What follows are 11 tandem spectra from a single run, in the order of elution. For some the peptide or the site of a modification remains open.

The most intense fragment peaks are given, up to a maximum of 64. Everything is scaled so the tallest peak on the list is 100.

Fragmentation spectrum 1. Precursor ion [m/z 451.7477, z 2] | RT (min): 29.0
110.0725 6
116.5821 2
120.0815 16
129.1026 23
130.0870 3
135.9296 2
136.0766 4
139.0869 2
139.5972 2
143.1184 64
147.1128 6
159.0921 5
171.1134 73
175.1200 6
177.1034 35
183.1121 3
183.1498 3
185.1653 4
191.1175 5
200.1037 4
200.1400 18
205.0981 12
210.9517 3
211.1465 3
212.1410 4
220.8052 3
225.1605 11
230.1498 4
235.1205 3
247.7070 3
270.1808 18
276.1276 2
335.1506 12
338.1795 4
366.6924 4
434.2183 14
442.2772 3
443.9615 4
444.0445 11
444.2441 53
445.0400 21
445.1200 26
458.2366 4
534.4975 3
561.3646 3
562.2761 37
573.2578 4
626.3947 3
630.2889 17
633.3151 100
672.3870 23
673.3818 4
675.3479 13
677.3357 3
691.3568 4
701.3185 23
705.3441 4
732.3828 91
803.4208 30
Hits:
* VAVAQVC[+57.0215]R, confident
Matched peaks: 143.1184: a2, 171.1134: b2, 175.1200: y1, 200.1037: internal AQ, 270.1808: b3, 335.1506: y2, 366.6924: y6²⁺, 434.2183: y3, 562.2761: y4, 633.3151: y5, 732.3828: y6, 803.4208: y7

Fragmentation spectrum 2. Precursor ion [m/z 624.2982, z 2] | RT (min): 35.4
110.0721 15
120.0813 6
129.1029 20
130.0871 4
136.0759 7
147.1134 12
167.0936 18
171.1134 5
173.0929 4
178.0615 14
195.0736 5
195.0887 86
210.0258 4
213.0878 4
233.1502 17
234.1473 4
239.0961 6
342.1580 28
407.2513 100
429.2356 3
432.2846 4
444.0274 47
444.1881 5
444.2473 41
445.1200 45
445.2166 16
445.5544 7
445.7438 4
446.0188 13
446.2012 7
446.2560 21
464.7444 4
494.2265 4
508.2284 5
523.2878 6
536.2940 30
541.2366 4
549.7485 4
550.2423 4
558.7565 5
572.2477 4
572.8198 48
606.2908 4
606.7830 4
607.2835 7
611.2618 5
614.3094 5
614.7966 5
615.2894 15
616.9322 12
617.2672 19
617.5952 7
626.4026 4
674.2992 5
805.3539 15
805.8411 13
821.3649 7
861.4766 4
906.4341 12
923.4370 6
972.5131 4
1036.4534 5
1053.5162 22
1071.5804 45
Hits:
* GHFTEEDKATI, confident
Matched peaks: 110.0721: imm H, 120.0813: imm F, 167.0936: a2, 195.0887: b2, 233.1502: y2, 342.1580: b3, 432.2846: y4, 445.2166: y8-NH3²⁺, 508.2284: b9²⁺, 549.7485: b10-H2O²⁺, 550.2423: b10-NH3²⁺, 558.7565: b10²⁺, 572.2477: b5, 615.2894: p-H2O²⁺, 906.4341: y8, 1053.5162: y9

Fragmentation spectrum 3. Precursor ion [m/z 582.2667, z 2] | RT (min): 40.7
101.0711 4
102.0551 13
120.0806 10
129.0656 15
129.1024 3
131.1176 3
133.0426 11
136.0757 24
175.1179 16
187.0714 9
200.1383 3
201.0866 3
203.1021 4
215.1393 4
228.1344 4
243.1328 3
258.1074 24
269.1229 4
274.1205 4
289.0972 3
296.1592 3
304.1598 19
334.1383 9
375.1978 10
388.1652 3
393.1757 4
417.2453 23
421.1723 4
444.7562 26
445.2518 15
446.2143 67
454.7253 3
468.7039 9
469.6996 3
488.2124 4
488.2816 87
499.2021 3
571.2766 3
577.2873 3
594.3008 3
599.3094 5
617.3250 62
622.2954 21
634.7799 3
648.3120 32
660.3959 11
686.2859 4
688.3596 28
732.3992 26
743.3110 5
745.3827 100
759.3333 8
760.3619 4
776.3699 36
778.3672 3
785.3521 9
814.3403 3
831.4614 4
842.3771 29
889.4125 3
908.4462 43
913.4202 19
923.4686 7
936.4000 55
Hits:
* GGIC[+57.0215]QC[+57.0215]LAER, confident
Matched peaks: 101.0711: imm Q, 102.0551: imm E, 133.0426: imm C(cam), 175.1179: y1, 200.1383: a3, 228.1344: b3, 304.1598: y2, 375.1978: y3, 388.1652: b4, 468.7039: y7²⁺, 488.2816: y4, 648.3120: y5, 776.3699: y6, 936.4000: y7

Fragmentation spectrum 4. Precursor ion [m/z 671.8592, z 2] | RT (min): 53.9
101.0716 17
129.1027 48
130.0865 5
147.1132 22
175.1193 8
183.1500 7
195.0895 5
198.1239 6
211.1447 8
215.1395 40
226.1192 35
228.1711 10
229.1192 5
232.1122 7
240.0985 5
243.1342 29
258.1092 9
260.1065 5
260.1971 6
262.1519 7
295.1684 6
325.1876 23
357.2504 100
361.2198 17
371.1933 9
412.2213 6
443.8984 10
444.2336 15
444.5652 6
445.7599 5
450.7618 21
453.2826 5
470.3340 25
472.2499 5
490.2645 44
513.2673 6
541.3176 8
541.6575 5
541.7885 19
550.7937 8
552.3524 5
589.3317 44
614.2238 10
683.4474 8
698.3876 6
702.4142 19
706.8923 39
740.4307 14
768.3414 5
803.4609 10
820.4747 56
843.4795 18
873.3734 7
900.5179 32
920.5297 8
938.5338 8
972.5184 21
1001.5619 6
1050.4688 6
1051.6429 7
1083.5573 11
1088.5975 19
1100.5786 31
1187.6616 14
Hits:
* LEQEC[+57.0215]NVLPLK, confident
Matched peaks: 101.0716: imm Q, 129.1027: y1-H2O, 130.0865: y1-NH3, 147.1132: y1, 215.1395: a2, 243.1342: b2, 260.1971: y2, 357.2504: y3, 371.1933: b3, 470.3340: y4, 541.7885: y9-H2O²⁺, 550.7937: y9²⁺, 683.4474: y6, 843.4795: y7, 873.3734: b7, 972.5184: y8, 1083.5573: y9-NH3, 1100.5786: y9

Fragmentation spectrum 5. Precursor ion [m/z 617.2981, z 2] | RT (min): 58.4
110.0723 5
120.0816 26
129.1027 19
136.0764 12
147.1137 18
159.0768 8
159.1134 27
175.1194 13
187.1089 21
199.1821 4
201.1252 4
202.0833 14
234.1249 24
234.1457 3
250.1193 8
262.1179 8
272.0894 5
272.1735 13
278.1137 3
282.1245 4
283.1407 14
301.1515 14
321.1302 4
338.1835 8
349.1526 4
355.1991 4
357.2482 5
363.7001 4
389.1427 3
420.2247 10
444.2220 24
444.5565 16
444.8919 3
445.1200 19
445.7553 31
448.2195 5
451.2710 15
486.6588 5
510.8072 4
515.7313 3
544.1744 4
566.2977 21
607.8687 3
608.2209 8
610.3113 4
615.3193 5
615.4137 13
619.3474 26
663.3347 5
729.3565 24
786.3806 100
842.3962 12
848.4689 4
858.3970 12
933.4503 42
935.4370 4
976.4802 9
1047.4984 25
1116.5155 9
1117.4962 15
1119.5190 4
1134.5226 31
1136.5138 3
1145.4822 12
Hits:
* VSNFGYDLYR, confident
Matched peaks: 120.0816: imm F, 136.0764: imm Y, 159.1134: a2, 175.1194: y1, 187.1089: b2, 202.0833: internal SN, 234.1249: internal NF-CO, 262.1179: internal NF, 283.1407: b3-H2O, 301.1515: b3, 338.1835: y2, 349.1526: internal SNF, 420.2247: a4, 448.2195: b4, 451.2710: y3, 515.7313: y8-NH3²⁺, 566.2977: y4, 729.3565: y5, 786.3806: y6, 933.4503: y7, 1047.4984: y8, 1116.5155: y9-H2O, 1117.4962: y9-NH3, 1134.5226: y9

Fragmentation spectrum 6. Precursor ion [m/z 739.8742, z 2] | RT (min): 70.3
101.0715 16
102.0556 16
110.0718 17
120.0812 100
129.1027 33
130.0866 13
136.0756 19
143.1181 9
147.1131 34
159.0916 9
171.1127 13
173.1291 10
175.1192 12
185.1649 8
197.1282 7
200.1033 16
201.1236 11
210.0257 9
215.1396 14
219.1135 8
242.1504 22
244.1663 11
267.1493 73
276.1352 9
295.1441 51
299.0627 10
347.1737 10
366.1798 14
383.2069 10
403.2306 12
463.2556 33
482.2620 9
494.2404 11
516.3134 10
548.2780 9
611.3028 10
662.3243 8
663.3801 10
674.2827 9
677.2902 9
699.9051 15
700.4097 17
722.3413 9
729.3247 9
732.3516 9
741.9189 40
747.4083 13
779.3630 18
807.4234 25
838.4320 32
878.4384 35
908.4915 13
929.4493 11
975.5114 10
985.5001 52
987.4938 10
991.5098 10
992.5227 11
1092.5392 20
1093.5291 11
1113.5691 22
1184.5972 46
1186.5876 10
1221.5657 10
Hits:
* FFAQFVQEATYK, confident
Matched peaks: 101.0715: imm Q, 102.0556: imm E, 120.0812: imm F, 129.1027: y1-H2O, 130.0866: y1-NH3, 136.0756: imm Y, 147.1131: y1, 200.1033: internal AQ, 219.1135: internal FA, 267.1493: a2, 276.1352: internal QF, 295.1441: b2, 347.1737: internal FAQ, 366.1798: b3, 482.2620: y4, 494.2404: b4, 548.2780: y9-H2O²⁺, 611.3028: y5, 722.3413: y6-NH3, 838.4320: y7, 985.5001: y8, 1113.5691: y9, 1184.5972: y10

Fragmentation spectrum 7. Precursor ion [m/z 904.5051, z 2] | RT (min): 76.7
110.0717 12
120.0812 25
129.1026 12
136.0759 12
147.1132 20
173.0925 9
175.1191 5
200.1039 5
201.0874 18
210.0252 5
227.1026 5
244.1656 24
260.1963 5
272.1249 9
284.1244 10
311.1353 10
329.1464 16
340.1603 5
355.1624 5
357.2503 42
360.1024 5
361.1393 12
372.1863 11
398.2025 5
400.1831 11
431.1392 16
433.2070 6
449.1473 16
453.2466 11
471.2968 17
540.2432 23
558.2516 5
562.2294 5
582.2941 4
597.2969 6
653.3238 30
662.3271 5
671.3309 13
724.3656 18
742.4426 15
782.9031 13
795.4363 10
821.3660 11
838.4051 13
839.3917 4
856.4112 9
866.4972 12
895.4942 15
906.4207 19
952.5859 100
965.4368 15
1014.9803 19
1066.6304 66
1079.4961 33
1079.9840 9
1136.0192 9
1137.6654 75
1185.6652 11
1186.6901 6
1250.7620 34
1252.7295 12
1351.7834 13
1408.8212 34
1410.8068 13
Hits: not identified

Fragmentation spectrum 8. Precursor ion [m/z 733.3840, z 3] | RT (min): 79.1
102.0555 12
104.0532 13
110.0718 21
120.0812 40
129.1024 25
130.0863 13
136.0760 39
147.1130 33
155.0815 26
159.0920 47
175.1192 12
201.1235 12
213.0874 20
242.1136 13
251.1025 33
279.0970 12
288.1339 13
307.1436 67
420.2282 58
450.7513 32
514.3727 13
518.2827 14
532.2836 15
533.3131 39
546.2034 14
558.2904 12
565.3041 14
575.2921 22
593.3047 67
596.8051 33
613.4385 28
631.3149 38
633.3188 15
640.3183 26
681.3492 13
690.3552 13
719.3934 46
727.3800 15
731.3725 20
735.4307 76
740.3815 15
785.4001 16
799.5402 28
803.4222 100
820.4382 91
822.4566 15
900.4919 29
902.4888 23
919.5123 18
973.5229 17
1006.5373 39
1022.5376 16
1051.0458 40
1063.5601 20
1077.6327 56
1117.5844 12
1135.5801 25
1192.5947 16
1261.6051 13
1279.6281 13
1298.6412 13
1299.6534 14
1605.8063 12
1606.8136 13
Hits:
* PGSLTHPPLYESVTWIIC[+57.0215]K, confident
Matched peaks: 102.0555: imm E, 110.0718: imm H, 129.1024: y1-H2O, 130.0863: y1-NH3, 136.0760: imm Y, 147.1130: y1, 155.0815: b2, 159.0920: imm W, 201.1235: internal SL, 242.1136: b3, 288.1339: internal TW, 307.1436: y2, 420.2282: y3, 450.7513: b9²⁺, 532.2836: b10²⁺, 533.3131: y4, 575.2921: b6-H2O, 593.3047: b6, 596.8051: b11²⁺, 631.3149: b12-H2O²⁺, 640.3183: b12²⁺, 690.3552: b7, 719.3934: y5, 727.3800: p-H2O³⁺, 731.3725: b14-H2O²⁺, 740.3815: b14²⁺, 803.4222: y13²⁺, 820.4382: y6, 900.4919: b9, 902.4888: y7-NH3, 919.5123: y7, 1006.5373: y8, 1022.5376: y17²⁺, 1051.0458: y18²⁺, 1063.5601: b10, 1117.5844: y9-H2O, 1135.5801: y9, 1192.5947: b11, 1279.6281: b12, 1298.6412: y10, 1299.6534: y10+i

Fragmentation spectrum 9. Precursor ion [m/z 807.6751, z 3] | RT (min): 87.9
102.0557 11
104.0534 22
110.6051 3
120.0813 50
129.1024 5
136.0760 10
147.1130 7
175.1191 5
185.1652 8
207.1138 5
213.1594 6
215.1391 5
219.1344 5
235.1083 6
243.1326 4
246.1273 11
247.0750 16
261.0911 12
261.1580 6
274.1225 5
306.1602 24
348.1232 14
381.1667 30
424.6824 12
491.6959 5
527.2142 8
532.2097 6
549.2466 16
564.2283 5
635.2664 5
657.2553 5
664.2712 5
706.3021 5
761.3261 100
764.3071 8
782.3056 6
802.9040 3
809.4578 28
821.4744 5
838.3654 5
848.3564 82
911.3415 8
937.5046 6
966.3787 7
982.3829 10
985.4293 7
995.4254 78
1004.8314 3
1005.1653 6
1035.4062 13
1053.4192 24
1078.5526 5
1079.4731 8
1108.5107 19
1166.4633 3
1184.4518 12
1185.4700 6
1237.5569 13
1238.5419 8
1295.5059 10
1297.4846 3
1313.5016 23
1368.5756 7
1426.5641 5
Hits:
* MDTPSSYEAAMELFSPDQDMR, confident
Matched peaks: 102.0557: imm E, 104.0534: imm M, 120.0813: imm F, 136.0760: imm Y, 175.1191: y1, 207.1138: internal FS-CO, 215.1391: internal EL-CO, 235.1083: internal FS, 243.1326: internal EL, 247.0750: b2, 261.0911: internal ME, 261.1580: internal LF, 274.1225: internal AAM, 306.1602: y2, 348.1232: b3, 381.1667: y6²⁺, 424.6824: y7²⁺, 532.2097: b5, 549.2466: y4, 564.2283: internal PSSYE, 635.2664: internal PSSYEA, 664.2712: y5, 761.3261: y6, 782.3056: b7, 848.3564: y7, 911.3415: b8, 982.3829: b9, 995.4254: y8, 1035.4062: b10-H2O, 1053.4192: b10, 1108.5107: y9, 1184.4518: b11, 1237.5569: y10, 1313.5016: b12

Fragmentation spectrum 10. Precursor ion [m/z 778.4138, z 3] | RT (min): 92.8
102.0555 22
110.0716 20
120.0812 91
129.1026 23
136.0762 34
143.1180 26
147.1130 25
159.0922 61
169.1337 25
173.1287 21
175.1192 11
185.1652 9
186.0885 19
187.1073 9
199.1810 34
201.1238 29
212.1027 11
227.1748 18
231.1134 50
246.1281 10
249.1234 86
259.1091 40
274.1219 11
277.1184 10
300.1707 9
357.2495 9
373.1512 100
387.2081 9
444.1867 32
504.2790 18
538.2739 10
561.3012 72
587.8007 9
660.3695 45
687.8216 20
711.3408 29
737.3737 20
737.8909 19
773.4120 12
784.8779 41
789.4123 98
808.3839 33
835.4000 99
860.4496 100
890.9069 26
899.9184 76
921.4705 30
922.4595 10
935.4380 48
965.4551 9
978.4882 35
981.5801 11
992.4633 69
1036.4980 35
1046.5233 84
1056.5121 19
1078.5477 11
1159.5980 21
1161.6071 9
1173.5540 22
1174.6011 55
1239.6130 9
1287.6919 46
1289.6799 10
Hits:
* EEEHLGILGPVIWAEVGDTIR, confident
Matched peaks: 102.0555: a1, 110.0716: imm H, 159.0922: imm W, 175.1192: y1, 504.2790: y4, 538.2739: b10²⁺, 561.3012: y5, 587.8007: b11²⁺, 660.3695: y6, 789.4123: y7, 808.3839: b7, 860.4496: y8, 921.4705: b8, 978.4882: b9, 1046.5233: y9, 1159.5980: y10, 1174.6011: b11, 1287.6919: b12

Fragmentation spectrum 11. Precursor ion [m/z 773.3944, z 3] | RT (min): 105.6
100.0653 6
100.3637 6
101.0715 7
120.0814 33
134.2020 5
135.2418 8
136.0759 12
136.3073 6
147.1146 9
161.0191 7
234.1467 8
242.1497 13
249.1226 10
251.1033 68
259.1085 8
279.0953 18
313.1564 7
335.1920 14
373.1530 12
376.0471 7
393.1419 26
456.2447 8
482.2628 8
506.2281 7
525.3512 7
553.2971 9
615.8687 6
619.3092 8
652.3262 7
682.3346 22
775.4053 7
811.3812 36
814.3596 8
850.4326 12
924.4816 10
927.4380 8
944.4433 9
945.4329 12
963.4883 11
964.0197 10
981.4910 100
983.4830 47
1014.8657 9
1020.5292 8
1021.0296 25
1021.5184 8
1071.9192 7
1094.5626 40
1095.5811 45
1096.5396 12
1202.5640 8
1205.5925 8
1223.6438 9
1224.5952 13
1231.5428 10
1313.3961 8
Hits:
* DYNLNDILLQLGIEEAFTSK and a sodium ion in place of a proton (+21.982 Da), position not fixed by the fragments, probable
Matched peaks: 101.0715: imm Q, 120.0814: imm F, 136.0759: imm Y, 147.1146: y1, 234.1467: y2, 242.1497: internal LQ, 249.1226: internal FT, 251.1033: a2, 279.0953: b2, 335.1920: y3, 393.1419: b3, 482.2628: y4, 506.2281: b4, 553.2971: y5, 682.3346: y6, 811.3812: y7, 924.4816: y8, 963.4883: y9-H2O, 981.4910: y9, 1020.5292: y18²⁺, 1094.5626: y10, 1096.5396: b9, 1205.5925: y11-NH3, 1224.5952: b10

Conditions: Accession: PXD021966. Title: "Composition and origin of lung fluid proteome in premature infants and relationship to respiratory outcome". This sample is of Homo sapiens origin. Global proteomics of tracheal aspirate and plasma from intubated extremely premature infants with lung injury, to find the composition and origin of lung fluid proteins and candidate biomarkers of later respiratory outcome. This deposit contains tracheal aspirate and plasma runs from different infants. Conditions of this sample: material: tracheal aspirate; clinical group: intubated premature infant with lung injury. Peptides were produced with trypsin as the protease. Mass spectrometer Q Exactive, fragmentation HCD.